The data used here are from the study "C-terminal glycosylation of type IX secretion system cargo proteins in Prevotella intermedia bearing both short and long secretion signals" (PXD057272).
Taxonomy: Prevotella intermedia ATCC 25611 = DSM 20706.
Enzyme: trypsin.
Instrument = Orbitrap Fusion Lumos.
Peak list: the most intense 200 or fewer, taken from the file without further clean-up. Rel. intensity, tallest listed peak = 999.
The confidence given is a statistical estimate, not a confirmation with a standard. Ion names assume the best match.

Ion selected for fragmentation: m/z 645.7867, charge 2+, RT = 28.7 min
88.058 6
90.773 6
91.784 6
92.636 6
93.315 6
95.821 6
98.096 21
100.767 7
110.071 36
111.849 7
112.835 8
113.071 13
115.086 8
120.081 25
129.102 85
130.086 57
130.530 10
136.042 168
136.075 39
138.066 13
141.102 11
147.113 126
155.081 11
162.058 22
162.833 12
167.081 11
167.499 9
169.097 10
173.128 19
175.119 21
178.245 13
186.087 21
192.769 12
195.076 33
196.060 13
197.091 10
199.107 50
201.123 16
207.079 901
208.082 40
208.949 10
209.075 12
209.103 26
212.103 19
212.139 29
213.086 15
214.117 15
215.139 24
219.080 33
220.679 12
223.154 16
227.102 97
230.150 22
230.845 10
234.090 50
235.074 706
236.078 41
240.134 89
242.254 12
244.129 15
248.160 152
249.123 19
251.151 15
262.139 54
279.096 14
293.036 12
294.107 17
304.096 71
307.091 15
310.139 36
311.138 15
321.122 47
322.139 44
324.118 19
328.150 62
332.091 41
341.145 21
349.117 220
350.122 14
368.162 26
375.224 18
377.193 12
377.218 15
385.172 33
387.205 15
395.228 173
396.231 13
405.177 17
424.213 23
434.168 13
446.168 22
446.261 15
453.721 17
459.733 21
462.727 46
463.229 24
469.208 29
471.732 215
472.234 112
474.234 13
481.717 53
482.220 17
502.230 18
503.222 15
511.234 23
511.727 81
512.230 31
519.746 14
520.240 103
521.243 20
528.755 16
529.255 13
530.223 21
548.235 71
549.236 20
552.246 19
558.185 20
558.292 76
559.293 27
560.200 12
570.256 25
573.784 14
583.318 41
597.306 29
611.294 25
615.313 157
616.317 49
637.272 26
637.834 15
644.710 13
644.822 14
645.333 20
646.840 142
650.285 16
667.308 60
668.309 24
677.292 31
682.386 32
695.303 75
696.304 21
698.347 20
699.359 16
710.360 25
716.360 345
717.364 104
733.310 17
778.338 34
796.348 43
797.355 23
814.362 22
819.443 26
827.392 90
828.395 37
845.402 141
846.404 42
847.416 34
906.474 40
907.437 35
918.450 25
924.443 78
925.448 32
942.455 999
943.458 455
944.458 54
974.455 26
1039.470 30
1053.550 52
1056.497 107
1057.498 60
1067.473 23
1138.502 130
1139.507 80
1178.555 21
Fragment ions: 147.113 = y1+ +K, 248.160 = y2+ +T, 395.228 = y3+ +F, 558.292 = y4+ +Y, 615.313 = y5+ +G, 716.360 = y6+ +T, 845.402 = y7+ +E, 942.455 = y8+ +P, 471.732 = y8++, 1056.497 = y9+ +N, 528.755 = y9++, 235.074 = b2+ +M(+31.99)A, 349.117 = b3+ +N, 446.168 = b4+ +P, 129.102 = y1-H2O+, 130.086 = y1-NH3+, 230.150 = y2-H2O+, 377.218 = y3-H2O+, 597.306 = y5-H2O+, 698.347 = y6-H2O+, 827.392 = y7-H2O+, 924.443 = y8-H2O+, 462.727 = y8-H2O++, 1039.470 = y9-NH3+, 519.746 = y9-H2O++, 520.240 = y9-NH3++, 332.091 = b3-NH3+, 558.185 = b5-NH3+, 136.042 = a1+, 207.079 = a2+, 321.122 = a3+, 637.272 = p-NH3++, 186.087 = int. AN, 199.107 = int. PE-CO, 212.103 = int. NP, 227.102 = int. PE, 249.123 = int. FT, 310.139 = int. PET-H2O, 311.138 = int. YF, 322.139 = int. TGY, 328.150 = int. PET, 341.145 = int. NPE, 368.162 = int. GYF, 385.172 = int. PETG, 469.208 = int. TGYF, 548.235 = int. PETGY, 695.303 = int. PETGYF, 120.081 = immonium F, 136.075 = immonium Y, 208.082 = a2+ M+1, 236.078 = b2+ M+1, 350.122 = b3+ M+1, 396.231 = y3+ M+1, 463.229 = y8-H2O++ M+1, 472.234 = y8++ M+1, 529.255 = y9++ M+1, 549.236 = int. PETGY M+1, 559.293 = y4+ M+1, 616.317 = y5+ M+1, 696.304 = int. PETGYF M+1, 717.364 = y6+ M+1, 828.395 = y7-H2O+ M+1, 846.404 = y7+ M+1, 925.448 = y8-H2O+ M+1, 943.458 = y8+ M+1, 944.458 = y8+ M+2, 1057.498 = y9+ M+1
Best hit: M(+31.99)ANPETGYFTK 85%
Modified residues: dioxidation on M1
Elemental formula: C56H83N13O20S
Calculated monoisotopic mass: 1289.5598 Da
Precursor mass error: -0.7 ppm
Cleavages seen: 9 of 10
Precursor neutral mass: 1289.559 Da
Residues the ladder does not order: M1-A2